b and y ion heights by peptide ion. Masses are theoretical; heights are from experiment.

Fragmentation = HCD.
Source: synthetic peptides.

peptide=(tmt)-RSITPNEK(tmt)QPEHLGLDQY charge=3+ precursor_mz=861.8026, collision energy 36
{182.0812, 8}[y1] {237.1553, 2}[b2(2+)] {293.6974, 3}[b3(2+)] {310.1397, 8}[y2] {386.2713, 15}[b1] {425.1667, 3}[y3] {449.7690, 6}[b6(2+)] {473.3033, 3}[b2]
{514.2903, 9}[b7(2+)] {586.3874, 5}[b3] {687.4351, 11}[b4] {692.9193, 42}[b8(2+)] {708.3563, 8}[y6] {756.9485, 95}[b9(2+)] {805.4749, 9}[b10(2+)] {845.4152, 12}[y7]
{869.9962, 100}[b11(2+)] {898.5308, 3}[b6] {938.5257, 39}[b12(2+)] {995.0677, 6}[b13(2+)] {1023.5784, 14}[b14(2+)] {1027.5734, 15}[b7] {1071.5105, 9}[y9] {1137.6339, 12}[b16(2+)]

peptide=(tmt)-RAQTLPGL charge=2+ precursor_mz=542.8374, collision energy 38
{132.1019, 2}[y1] {189.1234, 6}[y2] {286.1761, 100}[y3] {343.7110, 31}[b4(2+)] {399.2602, 4}[y4] {400.2530, 44}[b5(2+)] {448.7794, 16}[b6(2+)] {457.3084, 3}[b2]
{477.2901, 20}[b7(2+)] {585.3670, 3}[b3] {686.4147, 20}[b4] {799.4988, 41}[b5] {953.5730, 2}[b7]

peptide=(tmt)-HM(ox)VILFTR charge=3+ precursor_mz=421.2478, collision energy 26
{175.1190, 10}[y1] {184.1182, 7}[b1(2+)] {257.6359, 76}[b2(2+)] {268.6632, 2}[y4(2+)] {276.1666, 5}[y2] {307.1701, 54}[b3(2+)] {325.2052, 1}[y5(2+)] {363.7121, 11}[b4(2+)]
{367.2291, 34}[b1] {420.2542, 2}[b5(2+)] {423.2350, 40}[y3] {493.7884, 1}[b6(2+)] {514.2645, 22}[b2] {536.3191, 100}[y4] {613.3329, 26}[b3] {649.4032, 50}[y5]
{726.4170, 5}[b4] {748.4716, 12}[y6]

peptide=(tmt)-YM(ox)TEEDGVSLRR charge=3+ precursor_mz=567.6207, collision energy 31
{175.1190, 13}[y1] {266.1717, 3}[y4(2+)] {315.7059, 1}[y5(2+)] {344.2166, 100}[y6(2+)] {393.2336, 4}[b1] {401.7301, 15}[y7(2+)] {466.2514, 11}[y8(2+)] {530.7727, 4}[y9(2+)]
{581.2966, 1}[y10(2+)] {641.3166, 3}[b3] {687.4260, 2}[y6] {763.8715, 5}[b11(2+)] {770.3592, 5}[b4] {899.4018, 3}[b5] {1014.4288, 12}[b6] {1071.4502, 3}[b7]

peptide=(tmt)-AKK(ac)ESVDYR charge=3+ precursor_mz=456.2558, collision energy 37
{175.1190, 15}[y1] {300.2076, 19}[b3(2+)] {301.2073, 8}[b1] {338.1823, 100}[y2] {364.7289, 6}[b4(2+)] {408.2448, 6}[b5(2+)] {429.3023, 30}[b2] {453.2092, 15}[y3]
{515.2925, 6}[b7(2+)] {533.7800, 5}[y8(2+)] {552.2776, 8}[y4] {599.4078, 5}[b3] {639.3097, 32}[y5] {728.4504, 2}[b4] {768.3522, 17}[y6] {938.4578, 2}[y7]

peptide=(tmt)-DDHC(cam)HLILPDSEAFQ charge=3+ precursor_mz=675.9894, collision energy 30
{147.0764, 91}[y1] {294.1448, 53}[y2] {345.1971, 6}[b1] {447.6899, 19}[b5(2+)] {460.2241, 5}[b2] {504.2320, 37}[b6(2+)] {560.7740, 54}[b7(2+)] {617.3160, 68}[b8(2+)]
{723.3559, 33}[b10(2+)] {766.8719, 13}[b11(2+)] {831.3932, 73}[b12(2+)] {866.9117, 100}[b13(2+)] {894.3726, 7}[b5] {940.4459, 11}[b14(2+)] {1007.4566, 12}[b6] {1120.5406, 21}[b7]
{1233.6248, 33}[b8]